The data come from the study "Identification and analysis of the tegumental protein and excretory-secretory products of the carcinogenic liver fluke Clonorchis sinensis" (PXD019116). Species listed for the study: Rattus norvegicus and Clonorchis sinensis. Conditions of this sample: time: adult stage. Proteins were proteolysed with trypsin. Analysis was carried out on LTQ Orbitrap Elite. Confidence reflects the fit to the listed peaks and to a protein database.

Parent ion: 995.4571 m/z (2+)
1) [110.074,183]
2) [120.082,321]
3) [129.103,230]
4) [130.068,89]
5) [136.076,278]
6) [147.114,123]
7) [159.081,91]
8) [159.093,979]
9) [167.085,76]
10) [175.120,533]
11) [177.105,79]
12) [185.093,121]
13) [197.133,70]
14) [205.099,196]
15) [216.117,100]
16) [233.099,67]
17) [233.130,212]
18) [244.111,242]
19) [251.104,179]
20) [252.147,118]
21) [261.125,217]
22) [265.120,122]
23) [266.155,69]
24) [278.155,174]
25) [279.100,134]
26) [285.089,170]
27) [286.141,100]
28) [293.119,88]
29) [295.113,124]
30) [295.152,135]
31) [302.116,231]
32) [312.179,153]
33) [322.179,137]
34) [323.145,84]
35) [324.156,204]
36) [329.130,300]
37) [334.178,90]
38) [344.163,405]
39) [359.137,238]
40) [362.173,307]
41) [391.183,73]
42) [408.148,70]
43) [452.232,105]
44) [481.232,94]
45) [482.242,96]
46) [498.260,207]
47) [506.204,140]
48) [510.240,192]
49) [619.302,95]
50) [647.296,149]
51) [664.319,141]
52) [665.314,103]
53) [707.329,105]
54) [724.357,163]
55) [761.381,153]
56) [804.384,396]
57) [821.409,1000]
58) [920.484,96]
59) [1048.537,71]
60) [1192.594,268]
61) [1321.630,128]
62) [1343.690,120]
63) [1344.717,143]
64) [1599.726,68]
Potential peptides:
1. FGWDYEGSQVPPEWHR | 99%
PTMs: none; Elemental formula: C93H120N24O26; Calculated mass: 1988.8806 Da; Intensity explained: 60%; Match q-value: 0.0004; Observed mass: 1988.900 Da; Residues the ladder does not order: F1-G2, G7-S8, P12-E13
Annotated peaks: 110.07 [H immonium] | 120.08 [F immonium] | 136.08 [Y immonium] | 159.09 [W immonium] | 175.12 [y1] | 177.11 [a2] | 205.10 [b2] | 244.11 [internal GW] | 251.10 [internal DY-CO] | 279.10 [internal DY] | 295.15 [y2-NH3] | 302.12 [internal WD] | 312.18 [y2] | 324.16 [internal PPE] | 359.14 [internal GWD] | 481.23 [y3-NH3] | 498.26 [y3] | 506.20 [b4] | 510.24 [internal PPEW] | 647.30 [internal PPEWH] | 707.33 [y5-NH3] | 724.36 [y5] | 804.38 [y6-NH3] | 821.41 [y6] | 920.48 [y7] | 1048.54 [y8] | 1192.59 [y10] | 1321.63 [y11] | 1599.73 [y13]